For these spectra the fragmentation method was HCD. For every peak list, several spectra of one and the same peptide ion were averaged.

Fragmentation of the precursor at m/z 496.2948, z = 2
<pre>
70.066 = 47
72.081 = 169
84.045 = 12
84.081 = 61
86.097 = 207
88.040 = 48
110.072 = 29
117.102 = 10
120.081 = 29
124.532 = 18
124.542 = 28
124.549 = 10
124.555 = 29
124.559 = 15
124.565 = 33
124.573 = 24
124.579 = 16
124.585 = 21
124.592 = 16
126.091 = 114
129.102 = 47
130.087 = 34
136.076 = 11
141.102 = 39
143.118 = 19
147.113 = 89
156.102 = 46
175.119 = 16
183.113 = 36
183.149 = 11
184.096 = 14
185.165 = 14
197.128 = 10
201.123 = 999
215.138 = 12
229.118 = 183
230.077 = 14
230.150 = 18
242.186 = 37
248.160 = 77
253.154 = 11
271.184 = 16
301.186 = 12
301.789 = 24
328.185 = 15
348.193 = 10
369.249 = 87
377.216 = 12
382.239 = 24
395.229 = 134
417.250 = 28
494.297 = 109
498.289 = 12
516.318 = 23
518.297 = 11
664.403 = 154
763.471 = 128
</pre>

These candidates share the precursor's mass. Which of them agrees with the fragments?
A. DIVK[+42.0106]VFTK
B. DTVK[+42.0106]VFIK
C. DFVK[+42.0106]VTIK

DIVK[+42.0106]VFTK, candidate A. Ion types: b and y; matched: 10 for A, 1 for B and 1 for C.

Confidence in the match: 99%
Ions assigned:
| m/z | ion |
|---|---|
| 72.081 | immonium V |
| 84.081 | immonium K-17 |
| 86.097 | immonium L/I |
| 88.040 | a1 |
| 120.081 | immonium F |
| 126.091 | immonium K(ac)-17 |
| 129.102 | y1-18 |
| 130.087 | y1-17 |
| 143.118 | immonium K(ac) |
| 147.113 | y1 |
| 201.123 | a2 |
| 229.118 | b2 |
| 230.150 | y2-18 |
| 248.160 | y2 |
| 328.185 | b3 |
| 348.193 | int. VFT |
| 369.249 | int. VK[+42.0106]V |
| 377.216 | y3-18 |
| 382.239 | y6^2+ |
| 395.229 | y3 |
| 417.250 | int. K[+42.0106]VF |
| 494.297 | y4 |
| 498.289 | b4 |
| 516.318 | int. VK[+42.0106]VF |
| 518.297 | int. K[+42.0106]VFT |
| 664.403 | y5 |
| 763.471 | y6 |